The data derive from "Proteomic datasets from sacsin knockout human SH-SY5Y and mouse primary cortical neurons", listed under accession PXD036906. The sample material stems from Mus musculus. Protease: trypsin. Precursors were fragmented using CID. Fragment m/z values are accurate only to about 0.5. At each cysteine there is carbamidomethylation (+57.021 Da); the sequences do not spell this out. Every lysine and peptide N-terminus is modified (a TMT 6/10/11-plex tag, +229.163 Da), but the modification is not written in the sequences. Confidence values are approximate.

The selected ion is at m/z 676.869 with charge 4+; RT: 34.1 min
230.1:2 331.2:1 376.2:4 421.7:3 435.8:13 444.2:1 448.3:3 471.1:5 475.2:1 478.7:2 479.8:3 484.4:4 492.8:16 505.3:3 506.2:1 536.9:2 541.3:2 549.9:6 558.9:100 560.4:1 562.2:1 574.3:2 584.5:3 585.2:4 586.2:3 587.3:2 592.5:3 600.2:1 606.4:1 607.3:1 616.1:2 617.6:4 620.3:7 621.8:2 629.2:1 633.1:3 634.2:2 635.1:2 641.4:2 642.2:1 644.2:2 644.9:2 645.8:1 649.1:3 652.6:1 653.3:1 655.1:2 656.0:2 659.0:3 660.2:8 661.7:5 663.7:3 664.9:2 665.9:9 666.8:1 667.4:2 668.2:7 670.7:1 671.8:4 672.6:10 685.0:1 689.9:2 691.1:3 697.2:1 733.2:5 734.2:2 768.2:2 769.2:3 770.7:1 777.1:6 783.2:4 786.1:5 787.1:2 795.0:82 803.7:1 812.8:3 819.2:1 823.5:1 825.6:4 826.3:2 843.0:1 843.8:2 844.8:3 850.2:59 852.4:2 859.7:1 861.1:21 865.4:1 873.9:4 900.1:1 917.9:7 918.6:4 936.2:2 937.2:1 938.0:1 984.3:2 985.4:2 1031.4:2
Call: KGPENPSASFDGTPAREEK, probability 99%
Mods: only the fixed ones | Formula: C109[13C]12H193N28[15N]3O38 | Calculated mass: 2703.4436 Da | Protein: Leucine zipper protein 2 (Luzp2, Q8BGY3) | Residues: 325-343 | Organism: Mus musculus | Measured neutral mass: 2703.447 Da | Residues whose order the peaks leave open: K1-E4, P6-D11, G12-E17
Assignments: y1+ = 376.2; y2+ = 505.3; y8++ = 558.9; y14++ = 861.1; b4++ = 435.8; b5++ = 492.8; b11++ = 795.0; p-H2O++++ = 672.6; y2+ iso1 = 506.2